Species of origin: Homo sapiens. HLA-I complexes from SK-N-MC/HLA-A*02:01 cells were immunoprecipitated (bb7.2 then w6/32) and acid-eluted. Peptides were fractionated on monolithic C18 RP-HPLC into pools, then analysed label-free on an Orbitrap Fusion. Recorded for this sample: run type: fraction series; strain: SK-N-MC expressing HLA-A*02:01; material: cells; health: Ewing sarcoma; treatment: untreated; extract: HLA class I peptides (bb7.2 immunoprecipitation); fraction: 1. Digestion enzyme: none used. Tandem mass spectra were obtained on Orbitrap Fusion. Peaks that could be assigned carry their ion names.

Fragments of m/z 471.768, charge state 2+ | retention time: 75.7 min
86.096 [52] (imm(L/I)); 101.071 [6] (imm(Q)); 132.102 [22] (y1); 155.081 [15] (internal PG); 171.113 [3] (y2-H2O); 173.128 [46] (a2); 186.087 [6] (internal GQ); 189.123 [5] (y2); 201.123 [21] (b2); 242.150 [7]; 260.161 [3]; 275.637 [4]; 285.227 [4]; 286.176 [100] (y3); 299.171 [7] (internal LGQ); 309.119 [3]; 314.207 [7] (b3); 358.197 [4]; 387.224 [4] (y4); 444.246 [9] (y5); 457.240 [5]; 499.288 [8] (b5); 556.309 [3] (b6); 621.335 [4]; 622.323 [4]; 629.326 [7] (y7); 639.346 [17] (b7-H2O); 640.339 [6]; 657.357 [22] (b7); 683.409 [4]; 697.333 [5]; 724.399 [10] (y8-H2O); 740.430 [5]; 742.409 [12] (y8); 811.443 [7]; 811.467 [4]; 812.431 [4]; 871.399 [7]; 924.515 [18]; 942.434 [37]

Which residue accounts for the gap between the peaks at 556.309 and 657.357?
The separation is 101.048, consistent with threonine (T) at residue mass 101.048.

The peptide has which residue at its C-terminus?
Leucine or isoleucine, i.e. L/I.

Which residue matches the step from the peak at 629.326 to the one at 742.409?
It works out to 113.083, which fits leucine or isoleucine (L/I) (residue mass 113.084).

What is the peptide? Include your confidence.
SILGQGTPGL (confidence 99%)